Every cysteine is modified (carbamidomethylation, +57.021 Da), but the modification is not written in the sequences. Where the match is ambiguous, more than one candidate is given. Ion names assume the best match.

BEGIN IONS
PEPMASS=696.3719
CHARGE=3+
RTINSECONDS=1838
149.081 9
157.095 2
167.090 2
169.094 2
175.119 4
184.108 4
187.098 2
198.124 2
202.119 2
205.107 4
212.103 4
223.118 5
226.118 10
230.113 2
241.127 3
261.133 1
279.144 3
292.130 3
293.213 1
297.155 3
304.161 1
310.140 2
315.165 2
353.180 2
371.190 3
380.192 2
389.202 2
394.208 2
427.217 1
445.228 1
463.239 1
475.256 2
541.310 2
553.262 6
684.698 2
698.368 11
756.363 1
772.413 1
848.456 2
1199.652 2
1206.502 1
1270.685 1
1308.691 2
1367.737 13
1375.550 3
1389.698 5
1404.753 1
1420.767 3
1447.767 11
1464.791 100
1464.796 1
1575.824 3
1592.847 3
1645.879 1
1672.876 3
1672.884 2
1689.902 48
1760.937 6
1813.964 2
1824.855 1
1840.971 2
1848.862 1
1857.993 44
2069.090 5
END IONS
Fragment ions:
175.119,y1
198.124,int PQ-CO
202.119,a2
212.103,b2-H2O
226.118,int PQ
230.113,b2
297.155,int APQ
310.140,b3-NH3
353.180,int PPAS
380.192,b4-H2O
394.208,int PAPQ
541.310,y5
1199.652,y11
1270.685,y12
1367.737,y13
1447.767,y14-NH3
1464.791,y14
1575.824,y15-NH3
1592.847,y15
1672.876,y16-NH3
1689.902,y16
1760.937,y17
1840.971,y18-NH3
1857.993,y18
Assignment: QTPAPQPPASVTSQRPTPAR, probability 99%
Molecular formula: C89H147N29O29; Precursor mass error: +0.9 ppm; Matched intensity: 72%; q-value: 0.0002; Observed mass: 2086.094 Da; Residues the ladder does not order: Q1-T2, S10-R15, P16-A19

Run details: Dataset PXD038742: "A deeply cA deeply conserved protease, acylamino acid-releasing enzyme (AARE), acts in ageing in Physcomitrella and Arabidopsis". Sample details: organism: Physcomitrella patens. The proteins had been digested by trypsin. The instrument in this experiment was Q Exactive.